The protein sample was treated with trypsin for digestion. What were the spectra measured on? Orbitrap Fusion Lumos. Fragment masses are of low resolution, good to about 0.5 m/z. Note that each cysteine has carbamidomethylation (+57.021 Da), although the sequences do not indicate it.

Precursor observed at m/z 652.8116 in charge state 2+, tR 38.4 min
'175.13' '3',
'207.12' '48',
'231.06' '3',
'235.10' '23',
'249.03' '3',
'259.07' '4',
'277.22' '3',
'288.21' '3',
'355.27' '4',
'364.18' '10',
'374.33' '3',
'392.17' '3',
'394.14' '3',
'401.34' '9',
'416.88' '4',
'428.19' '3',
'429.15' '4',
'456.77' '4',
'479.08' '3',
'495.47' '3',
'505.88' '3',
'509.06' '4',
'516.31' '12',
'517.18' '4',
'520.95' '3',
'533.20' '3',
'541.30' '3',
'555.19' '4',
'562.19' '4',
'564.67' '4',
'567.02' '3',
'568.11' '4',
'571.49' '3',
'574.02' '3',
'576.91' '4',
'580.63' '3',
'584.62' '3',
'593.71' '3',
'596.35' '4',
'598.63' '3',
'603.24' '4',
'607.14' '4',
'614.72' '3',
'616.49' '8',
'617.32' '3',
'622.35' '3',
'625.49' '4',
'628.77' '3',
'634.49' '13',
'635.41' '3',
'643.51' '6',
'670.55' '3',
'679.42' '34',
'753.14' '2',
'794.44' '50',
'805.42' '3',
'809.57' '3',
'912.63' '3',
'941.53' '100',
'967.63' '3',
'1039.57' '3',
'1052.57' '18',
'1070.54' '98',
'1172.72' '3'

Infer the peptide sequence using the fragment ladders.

A neutral mass of 1303.609 Da follows from the precursor at m/z 652.8116 with charge 2+.

y series (read from the C-terminus; start 19.018, water plus a proton):
y1 175.13: +156.11 = R
y2 288.21: +113.08 = L/I
y3 401.34: +113.13 = L/I
y4 516.31: +114.97 = D
y5 679.42: +163.11 = Y
y6 794.44: +115.02 = D
y7 941.53: +147.09 = F
y8 1070.54: +129.01 = E
Gap from the last y ion to MH+: 234.08 = tentatively A + Y, or F + S, or H + P, or M(+15.99) + S, order unknown

The b ladder begins at 1.007 (a proton) and is read from the N-terminus:
b2 235.10: +234.09 = tentatively A + Y, or F + S, or H + P, or M(+15.99) + S, order unknown
b3 364.18: +129.08 = E

Reading, N- to C-terminus: [234.09]EFDYDLLR (unresolved stretches are given as masses). Leu and Ile weigh the same, so both are written L.

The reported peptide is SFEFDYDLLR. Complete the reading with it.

Gap 234.09 -> SF (234.100)
Peptide mass: 1303.608 Da (calculated).

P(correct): 99%
Explained peaks: y1 at 175.13; a2 at 207.12; b2 at 235.10; y2 at 288.21; b3 at 364.18; y3 at 401.34; y4 at 516.31; y4 iso1 at 517.18; y5 at 679.42; y6 at 794.44; y7 at 941.53; y8-H2O at 1052.57; y8 at 1070.54